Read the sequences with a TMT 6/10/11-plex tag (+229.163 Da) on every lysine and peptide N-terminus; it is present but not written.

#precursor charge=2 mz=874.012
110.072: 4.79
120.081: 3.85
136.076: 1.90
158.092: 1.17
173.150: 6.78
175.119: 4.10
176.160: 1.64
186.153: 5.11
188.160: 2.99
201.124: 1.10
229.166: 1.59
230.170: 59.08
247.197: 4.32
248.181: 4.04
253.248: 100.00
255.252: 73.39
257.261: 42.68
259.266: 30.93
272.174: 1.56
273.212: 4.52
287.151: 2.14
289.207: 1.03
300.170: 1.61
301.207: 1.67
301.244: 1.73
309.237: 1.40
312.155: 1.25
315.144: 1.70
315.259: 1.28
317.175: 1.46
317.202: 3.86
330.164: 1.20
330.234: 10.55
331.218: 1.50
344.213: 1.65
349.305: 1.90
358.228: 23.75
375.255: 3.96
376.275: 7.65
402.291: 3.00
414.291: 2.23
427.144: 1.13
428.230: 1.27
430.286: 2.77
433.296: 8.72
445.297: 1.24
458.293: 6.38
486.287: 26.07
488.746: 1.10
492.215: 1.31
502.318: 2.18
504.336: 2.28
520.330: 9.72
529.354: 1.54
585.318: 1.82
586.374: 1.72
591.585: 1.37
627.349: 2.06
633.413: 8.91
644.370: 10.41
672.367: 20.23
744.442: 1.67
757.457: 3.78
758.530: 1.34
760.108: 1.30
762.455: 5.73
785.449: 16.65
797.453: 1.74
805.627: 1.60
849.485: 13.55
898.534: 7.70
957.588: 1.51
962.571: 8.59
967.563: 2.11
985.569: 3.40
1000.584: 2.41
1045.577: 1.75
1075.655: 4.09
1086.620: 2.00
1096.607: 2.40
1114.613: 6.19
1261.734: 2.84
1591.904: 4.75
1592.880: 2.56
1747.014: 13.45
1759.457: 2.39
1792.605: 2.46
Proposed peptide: QQWLLSELSGK 0.99
Chemical formula: C74[13C]8H133N17[15N]2O22; Cleavages seen: 10 of 10; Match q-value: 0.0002; Protein match: phosphoenolpyruvate carboxylase (KIW84_044165, A0A9D5ASN8); Species: Pisum sativum; Observed mass: 1746.009 Da
Labelled peaks: 230.170 tag ion | 312.155 int. LSE-H2O | 330.164 int. LSE | 330.234 a1 | 358.228 b1 | 376.275 y1 | 428.230 int. QWL | 433.296 y2 | 458.293 a2 | 486.287 b2 | 502.318 y3-H2O | 520.330 y3 | 633.413 y4 | 644.370 a3 | 672.367 b3 | 744.442 y5-H2O | 757.457 a4 | 762.455 y5 | 785.449 b4 | 849.485 y6 | 898.534 b5 | 962.571 y7 | 967.563 b6-H2O | 985.569 b6 | 1075.655 y8 | 1086.620 a7 | 1096.607 b7-H2O | 1114.613 b7 | 1261.734 y9 | 1747.014 prec

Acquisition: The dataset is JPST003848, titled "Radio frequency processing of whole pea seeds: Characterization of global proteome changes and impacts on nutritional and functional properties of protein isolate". The material is from Lathyrus oleraceus subsp. oleraceus. Sample conditions: material: seed protein isolate. Protease used: trypsin. MS instrument: Q Exactive.